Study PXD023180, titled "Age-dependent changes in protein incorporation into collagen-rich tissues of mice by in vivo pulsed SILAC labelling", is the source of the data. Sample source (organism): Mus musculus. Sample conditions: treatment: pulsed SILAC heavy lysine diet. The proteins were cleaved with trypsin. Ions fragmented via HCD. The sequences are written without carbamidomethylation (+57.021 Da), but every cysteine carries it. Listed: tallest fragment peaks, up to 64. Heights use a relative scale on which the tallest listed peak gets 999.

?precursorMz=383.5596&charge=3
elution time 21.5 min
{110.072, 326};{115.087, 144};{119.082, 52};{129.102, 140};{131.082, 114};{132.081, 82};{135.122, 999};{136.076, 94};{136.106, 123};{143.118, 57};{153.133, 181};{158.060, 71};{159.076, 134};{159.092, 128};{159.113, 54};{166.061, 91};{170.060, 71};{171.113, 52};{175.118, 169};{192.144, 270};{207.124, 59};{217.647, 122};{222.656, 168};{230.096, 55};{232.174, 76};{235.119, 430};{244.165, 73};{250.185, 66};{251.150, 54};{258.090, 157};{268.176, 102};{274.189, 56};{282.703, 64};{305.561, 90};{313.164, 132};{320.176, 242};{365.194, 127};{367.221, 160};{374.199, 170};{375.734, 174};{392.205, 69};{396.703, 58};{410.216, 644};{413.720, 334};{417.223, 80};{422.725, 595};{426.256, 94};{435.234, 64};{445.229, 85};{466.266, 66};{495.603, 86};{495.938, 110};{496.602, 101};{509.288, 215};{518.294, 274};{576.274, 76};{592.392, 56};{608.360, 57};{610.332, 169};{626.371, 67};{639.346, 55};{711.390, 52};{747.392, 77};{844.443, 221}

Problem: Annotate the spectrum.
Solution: y1 153.133, y2 313.164, y3 410.216, y4 509.288, y5 610.332, y6 747.392, y6²⁺ 374.199, y7 844.443, y7²⁺ 422.725, y9²⁺ 518.294, b2 171.113, y1-H2O 135.122, y1-NH3 136.106, y3-H2O 392.205, y6-H2O²⁺ 365.194, y7-H2O²⁺ 413.720, a2 143.118, int GK(+6.02)PH 426.256, int PHTV 435.234, immonium H 110.072

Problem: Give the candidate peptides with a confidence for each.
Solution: IGK(+6.02)PHTVPCK(+6.02)
Posterior probability: 99%

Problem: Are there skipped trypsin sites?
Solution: It has none.